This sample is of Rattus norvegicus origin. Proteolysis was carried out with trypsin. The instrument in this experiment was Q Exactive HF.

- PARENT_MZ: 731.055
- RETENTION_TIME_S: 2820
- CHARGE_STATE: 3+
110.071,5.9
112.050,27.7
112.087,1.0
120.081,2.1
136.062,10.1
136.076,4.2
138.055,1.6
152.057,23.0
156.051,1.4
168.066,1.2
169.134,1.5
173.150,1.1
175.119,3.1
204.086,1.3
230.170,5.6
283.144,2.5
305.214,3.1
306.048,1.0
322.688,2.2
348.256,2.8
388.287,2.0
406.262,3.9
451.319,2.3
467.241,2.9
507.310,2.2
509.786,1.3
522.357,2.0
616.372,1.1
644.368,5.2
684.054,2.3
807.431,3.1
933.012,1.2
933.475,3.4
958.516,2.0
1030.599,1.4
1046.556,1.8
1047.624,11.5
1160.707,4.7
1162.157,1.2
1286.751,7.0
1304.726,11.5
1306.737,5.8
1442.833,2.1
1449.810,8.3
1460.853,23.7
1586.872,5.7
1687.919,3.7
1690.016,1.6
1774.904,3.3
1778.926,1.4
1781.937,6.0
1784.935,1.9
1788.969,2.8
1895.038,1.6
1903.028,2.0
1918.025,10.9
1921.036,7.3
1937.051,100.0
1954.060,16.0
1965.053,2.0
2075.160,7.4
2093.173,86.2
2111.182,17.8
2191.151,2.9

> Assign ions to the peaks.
{"175.12": "y1 +R", "1047.62": "y6", "1160.71": "y7 +L", "406.26": "b1 +[+304.2071]-T", "507.31": "b2 +T", "644.37": "b3 +H", "322.69": "b3²⁺", "807.43": "b4 +Y", "1030.60": "y6-NH3", "1286.75": "y9-H3PO4", "1449.81": "y10-H3PO4", "1586.87": "y11-H3PO4", "1687.92": "y12-H3PO4", "933.48": "b6-H3PO4", "467.24": "b6-H3PO4²⁺", "1046.56": "b7-H3PO4", "1784.94": "b10-NH3", "616.37": "a3", "2191.15": "parent", "110.07": "imm H", "112.09": "imm R-NH3", "136.08": "imm Y", "305.21": "whole tag"}

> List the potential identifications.
[+304.2071]-TTHYGS[+79.9663]LPQK[+304.2071]SQR
Assignment confidence: 99%

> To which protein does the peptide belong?
Myelin basic protein (Mbp, P02688), residues 91 to 103.

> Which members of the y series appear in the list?
y1, y6 and y7.

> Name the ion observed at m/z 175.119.
m/z 175.119 is due to y1, that is, the last residue (R), charge 1+.